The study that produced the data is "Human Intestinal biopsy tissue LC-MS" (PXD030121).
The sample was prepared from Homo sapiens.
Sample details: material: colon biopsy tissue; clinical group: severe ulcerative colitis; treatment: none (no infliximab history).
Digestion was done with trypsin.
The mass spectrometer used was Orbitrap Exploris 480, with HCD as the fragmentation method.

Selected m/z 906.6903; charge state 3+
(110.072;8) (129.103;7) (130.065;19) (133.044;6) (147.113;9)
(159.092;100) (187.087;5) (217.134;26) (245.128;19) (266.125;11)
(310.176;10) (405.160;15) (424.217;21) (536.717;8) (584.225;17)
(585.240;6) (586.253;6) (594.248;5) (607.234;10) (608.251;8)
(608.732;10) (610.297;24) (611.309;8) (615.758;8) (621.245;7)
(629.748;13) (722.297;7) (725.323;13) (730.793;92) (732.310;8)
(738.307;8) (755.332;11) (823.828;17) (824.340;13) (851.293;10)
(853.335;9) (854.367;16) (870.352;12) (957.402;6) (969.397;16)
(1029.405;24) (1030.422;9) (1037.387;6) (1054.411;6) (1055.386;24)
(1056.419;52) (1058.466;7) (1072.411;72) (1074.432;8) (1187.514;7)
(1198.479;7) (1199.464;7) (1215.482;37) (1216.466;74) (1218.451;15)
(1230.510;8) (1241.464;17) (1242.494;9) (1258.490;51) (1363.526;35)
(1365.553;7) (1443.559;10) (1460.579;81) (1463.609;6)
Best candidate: HQSAC[Carbamidomethyl]K[Carbamyl]DSDWPFC[Carbamidomethyl]SDEDWNYK
Confidence in the match: 0.90
Formula: C116H156N32O41S2; Error: -2.1 ppm; Bonds covered: 16 of 20; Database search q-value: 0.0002
What each peak is:
imm(H) 110.072
y1-H2O 129.103
imm(C(cam)) 133.044
y1 147.113
imm(W) 159.092
int. PF-CO 217.134
int. PF 245.128
b2 266.125
y2 310.176
int. PFC[Carbamidomethyl] 405.160
y3 424.217
b5 584.225
y9 2+ 608.732
y4 610.297
b10 2+ 629.748
y5 725.323
y11 2+ 730.793
b6 755.332
y12 2+ 823.828
y6 854.367
b7 870.352
y7 969.397
b9-H2O 1054.411
b9-NH3 1055.386
y8 1056.419
b9 1072.411
y9 1216.466
y19-NH3 2+ 1218.451
b10-NH3 1241.464
b10 1258.490
y10 1363.526
y11-NH3 1443.559
y11 1460.579